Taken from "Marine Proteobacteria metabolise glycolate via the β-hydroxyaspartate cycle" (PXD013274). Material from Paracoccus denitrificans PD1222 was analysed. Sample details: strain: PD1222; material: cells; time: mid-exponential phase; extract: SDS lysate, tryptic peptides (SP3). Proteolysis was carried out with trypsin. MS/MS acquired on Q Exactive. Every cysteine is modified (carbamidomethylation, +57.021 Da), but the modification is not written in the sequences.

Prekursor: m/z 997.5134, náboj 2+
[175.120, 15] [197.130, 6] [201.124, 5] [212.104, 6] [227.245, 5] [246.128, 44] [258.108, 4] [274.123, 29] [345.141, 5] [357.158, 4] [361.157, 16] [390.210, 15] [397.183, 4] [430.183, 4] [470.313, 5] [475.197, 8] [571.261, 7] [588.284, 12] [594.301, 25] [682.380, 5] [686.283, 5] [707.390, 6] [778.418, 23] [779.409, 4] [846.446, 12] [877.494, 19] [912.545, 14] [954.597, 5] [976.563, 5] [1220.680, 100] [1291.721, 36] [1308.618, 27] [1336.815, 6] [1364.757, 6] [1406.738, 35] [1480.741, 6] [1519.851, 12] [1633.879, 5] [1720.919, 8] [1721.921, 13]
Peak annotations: y1 = 175.12 | int(LS) = 201.12 | a2 = 246.13 | b2 = 274.12 | b3 = 361.16 | y4 = 390.21 | b4 = 475.20 | b5-NH3 = 571.26 | b5 = 588.28 | y6 = 594.30 | b6-NH3 = 686.28 | y7 = 707.39 | y8 = 778.42 | y9 = 877.49 | y10 = 976.56 | y12 = 1220.68 | y13 = 1291.72 | y14 = 1406.74 | y15 = 1519.85 | y16 = 1633.88 | y17 = 1720.92 | y17 13C = 1721.92
Assignment: CLSNLDAPFVVALGFSGAR
Conf.: 99%
Modified residues: only the fixed ones; Chemical formula: C89H140N24O26S; Precursor error: +1.6 ppm; Share of listed intensity explained: 77%; Source protein: Thiamine diphosphokinase (Pden_0605, A1AZM3); Residues: 84-102; Measured neutral mass: 1993.012 Da; Order not fixed by the main ion series: C1-L2, P8-F9, G14-F15, S16-A18